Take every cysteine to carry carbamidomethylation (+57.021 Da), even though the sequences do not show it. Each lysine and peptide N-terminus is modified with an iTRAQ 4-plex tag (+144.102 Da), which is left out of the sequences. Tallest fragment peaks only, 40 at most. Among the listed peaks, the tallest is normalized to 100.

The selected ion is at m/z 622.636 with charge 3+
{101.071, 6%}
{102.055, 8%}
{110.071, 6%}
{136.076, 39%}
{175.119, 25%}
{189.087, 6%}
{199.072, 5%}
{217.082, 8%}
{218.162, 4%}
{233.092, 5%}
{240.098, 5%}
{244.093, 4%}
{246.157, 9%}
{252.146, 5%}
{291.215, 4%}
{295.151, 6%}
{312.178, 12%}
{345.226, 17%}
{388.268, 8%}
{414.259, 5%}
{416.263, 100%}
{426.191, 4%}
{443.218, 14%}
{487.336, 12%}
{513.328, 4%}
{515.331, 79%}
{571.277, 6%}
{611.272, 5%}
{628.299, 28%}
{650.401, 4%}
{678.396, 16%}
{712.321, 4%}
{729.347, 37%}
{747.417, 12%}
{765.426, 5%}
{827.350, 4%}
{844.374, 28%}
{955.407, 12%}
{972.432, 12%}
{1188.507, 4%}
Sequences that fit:
1. TVAVYSEQDTGQMHR 0.99
Molecular formula: C75[13C]3H124N23[15N]O27S | Intensity explained: 95% | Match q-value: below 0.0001 | Order taken from the database: none
Fragment assignments: 101.071 is Imm-Q | 102.055 is Imm-E | 110.071 is Imm-H | 136.076 is Imm-Y | 175.119 is y1 | 189.087 is internal-SE-CO | 199.072 is internal-SE-H2O | 217.082 is internal-SE | 218.162 is a1 | 244.093 is internal-QD | 246.157 is b1 | 295.151 is y2-NH3 | 312.178 is y2 | 345.226 is b2 | 388.268 is a3 | 416.263 is b3 | 426.191 is y3-NH3 | 443.218 is y3 | 487.336 is a4 | 515.331 is b4 | 571.277 is y4 | 611.272 is y5-NH3 | 628.299 is y5 | 650.401 is a5 | 678.396 is b5 | 712.321 is y6-NH3 | 729.347 is y6 | 747.417 is b6-H2O | 765.426 is b6 | 827.350 is y7-NH3 | 844.374 is y7 | 955.407 is y8-NH3 | 972.432 is y8 | 1188.507 is y10

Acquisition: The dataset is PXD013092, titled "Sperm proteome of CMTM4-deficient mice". Organism: Mus musculus. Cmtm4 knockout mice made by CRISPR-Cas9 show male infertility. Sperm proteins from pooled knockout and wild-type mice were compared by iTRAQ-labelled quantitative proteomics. The proteins underwent trypsin digestion. Recorded on Q Exactive.